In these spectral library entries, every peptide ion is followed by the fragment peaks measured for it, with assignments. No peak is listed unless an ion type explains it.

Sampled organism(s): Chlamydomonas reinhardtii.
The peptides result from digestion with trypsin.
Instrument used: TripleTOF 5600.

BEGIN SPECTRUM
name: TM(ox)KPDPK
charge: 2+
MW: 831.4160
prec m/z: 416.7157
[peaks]
244.167[999] = y2
249.087[52] = b2
377.183[52] = b3
384.715[52] = p-CH4SO 2+
589.259[838] = b5
END SPECTRUM
Conf.: probable, 85%

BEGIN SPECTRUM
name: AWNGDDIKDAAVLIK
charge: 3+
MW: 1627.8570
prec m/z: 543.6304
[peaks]
129.101[62] = y1-H2O
147.113[440] = y1
159.094[186] = immonium W
230.130[565] = a2
258.123[999] = b2
260.197[311] = y2
373.283[124] = y3
402.122[186] = NGDD internal
485.814[124] = y9 2+
686.375[813] = y13 2+
729.452[249] = y7
857.537[124] = y8
END SPECTRUM
Conf.: confident, 99%